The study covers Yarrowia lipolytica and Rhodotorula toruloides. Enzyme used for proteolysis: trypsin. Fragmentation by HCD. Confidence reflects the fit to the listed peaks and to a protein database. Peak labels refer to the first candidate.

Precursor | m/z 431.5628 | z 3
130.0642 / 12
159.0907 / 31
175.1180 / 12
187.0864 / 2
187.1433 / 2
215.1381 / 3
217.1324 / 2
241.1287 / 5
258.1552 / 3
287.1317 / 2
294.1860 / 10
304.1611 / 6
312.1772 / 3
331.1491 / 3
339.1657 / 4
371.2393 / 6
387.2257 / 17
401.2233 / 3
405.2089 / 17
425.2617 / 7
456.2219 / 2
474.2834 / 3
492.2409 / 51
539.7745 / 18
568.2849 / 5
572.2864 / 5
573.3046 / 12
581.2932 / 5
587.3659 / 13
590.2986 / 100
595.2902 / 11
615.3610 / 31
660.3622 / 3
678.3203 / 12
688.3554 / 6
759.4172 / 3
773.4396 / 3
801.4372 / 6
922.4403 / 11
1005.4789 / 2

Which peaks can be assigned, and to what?
175.1180 (y(1)+); 304.1611 (y(2)+); 405.2089 (y(3)+); 492.2409 (y(4)+); 678.3203 (y(5)+); 922.4403 (y(7)+); 539.7745 (y(8)++); 590.2986 (y(9)++); 215.1381 (b(2)+); 371.2393 (b(3)+); 615.3610 (b(5)+); 801.4372 (b(6)+); 401.2233 (b(6)++); 287.1317 (y(2)-NH3+); 331.1491 (y(5)-NH3++); 581.2932 (y(9)-H2O++); 187.1433 (a(2)+); 587.3659 (a(5)+); 773.4396 (a(6)+); 258.1552 (internal TR); 159.0907 (immonium W)

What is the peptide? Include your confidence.
LTRPFWSTER
Assignment confidence: almost certain, 99%

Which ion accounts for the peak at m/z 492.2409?
The identity of the m/z 492.2409 peak is y(4)+: the last 4 residues (STER), charge 1+.

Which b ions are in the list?
b2, b3, b5 and b6.

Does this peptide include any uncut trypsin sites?
No site was missed.